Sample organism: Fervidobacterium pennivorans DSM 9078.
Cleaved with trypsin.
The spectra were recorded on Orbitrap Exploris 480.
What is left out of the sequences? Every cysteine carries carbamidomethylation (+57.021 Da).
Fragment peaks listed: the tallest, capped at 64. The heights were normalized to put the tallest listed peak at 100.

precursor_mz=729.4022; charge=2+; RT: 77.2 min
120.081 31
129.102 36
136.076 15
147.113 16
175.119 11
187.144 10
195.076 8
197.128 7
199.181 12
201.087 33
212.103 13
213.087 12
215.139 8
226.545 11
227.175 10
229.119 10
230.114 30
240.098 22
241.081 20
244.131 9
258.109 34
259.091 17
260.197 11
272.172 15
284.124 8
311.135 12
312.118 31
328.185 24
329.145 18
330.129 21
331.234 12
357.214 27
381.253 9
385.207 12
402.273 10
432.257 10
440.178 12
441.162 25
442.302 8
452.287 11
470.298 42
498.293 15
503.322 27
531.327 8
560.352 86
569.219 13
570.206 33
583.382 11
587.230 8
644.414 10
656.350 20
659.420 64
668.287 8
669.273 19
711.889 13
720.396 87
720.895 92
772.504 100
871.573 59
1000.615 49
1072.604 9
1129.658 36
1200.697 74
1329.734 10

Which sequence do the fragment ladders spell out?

The precursor sits at m/z 729.4022 with charge 2+, so the neutral mass is 1456.790 Da.

Beginning at water plus a proton (19.018), read the y ions from the C-terminus:
y1 147.113: +128.095 = K
y 560.352: +413.239 = a stretch that the mass alone does not identify
y 659.420: +99.068 = V
y 772.504: +113.084 = L/I
y 871.573: +99.069 = V
y 1000.615: +129.042 = E
y 1129.658: +129.043 = E
y 1200.697: +71.039 = A
y 1329.734: +129.037 = E
MH+ - last y ion: 128.06 = Q

b ladder, read from the N-terminal end, beginning with a proton (1.007):
b2 258.109: +257.102 = maybe A + W, or C(+57.02) + P, or E + Q; order not shown
b3 329.145: +71.036 = A
b5 587.230: +258.085 = a gap consistent with E + E

Putting the steps together: QEAEEVLV[413.239 Da]K. This is not a full sequence. L is written for L/I.

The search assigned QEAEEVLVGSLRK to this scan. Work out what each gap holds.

- GSLR: calculated 413.239, observed 413.239
The whole peptide comes to 1456.789 Da, against 1456.790 measured.

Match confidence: 0.99
Identified fragments: y1 (147.113), y5 (560.352), y6 (659.420), y7 (772.504), y8 (871.573), y9 (1000.615), y10 (1129.658), y11 (1200.697), y12 (1329.734), b2 (258.109), b3 (329.145), b5 (587.230), b12^2 (656.350), y1-18 (129.102), b2-18 (240.098), b2-17 (241.081), b3-18 (311.135), b3-17 (312.118), b4-18 (440.178), b4-17 (441.162), b5-18 (569.219), b5-17 (570.206), b6-18 (668.287), b6-17 (669.273), a2 (230.114), precursor-18^2 (720.396), precursor-17^2 (720.895), internal-EA (201.087), internal-EV (229.119), internal-VGS (244.131), internal-EE (259.091), internal-EAE (330.129), internal-LVGS (357.214)